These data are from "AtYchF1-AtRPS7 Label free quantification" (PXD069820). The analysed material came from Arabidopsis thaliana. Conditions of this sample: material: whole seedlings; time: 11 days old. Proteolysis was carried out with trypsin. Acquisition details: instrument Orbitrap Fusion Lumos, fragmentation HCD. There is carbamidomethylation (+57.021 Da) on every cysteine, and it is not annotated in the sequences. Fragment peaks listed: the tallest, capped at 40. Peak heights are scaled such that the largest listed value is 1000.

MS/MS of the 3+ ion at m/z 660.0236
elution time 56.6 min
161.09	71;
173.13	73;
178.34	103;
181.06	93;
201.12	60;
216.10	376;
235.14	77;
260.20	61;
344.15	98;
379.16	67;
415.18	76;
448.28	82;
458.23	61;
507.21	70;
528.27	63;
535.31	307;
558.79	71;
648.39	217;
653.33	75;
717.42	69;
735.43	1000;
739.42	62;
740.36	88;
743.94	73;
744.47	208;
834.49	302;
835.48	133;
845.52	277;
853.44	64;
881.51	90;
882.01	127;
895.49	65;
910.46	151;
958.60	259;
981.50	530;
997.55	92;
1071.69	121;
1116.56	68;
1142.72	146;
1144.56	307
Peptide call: STDVLHSLGAYVSLSSTIK
Match probability: 0.99
Precursor mass error: +3.6 ppm; Matched intensity: 57%; Bond coverage: 12 of 18; Source protein: Thiohydroximate-O-sulfate sulfur/sulfate-lyase (nitrile-forming) NSP1 (NSP1, Q9SDM9); Protein's organism: Arabidopsis thaliana; Precursor neutral mass: 1977.049 Da; Order not fixed by the main ion series: S1-T2, D3-H6, S16-T17, I18-K19
Fragment annotation:
  161.09 a2
  173.13 int(SL-CO)
  201.12 int(SL)
  260.20 y2
  448.28 y4
  535.31 y5
  648.39 y6
  653.33 b6
  717.42 y7-H2O
  735.43 y7
  740.36 b7
  834.49 y8
  853.44 b8
  895.49 y17++
  910.46 b9
  981.50 b10
  997.55 y9
  1144.56 b11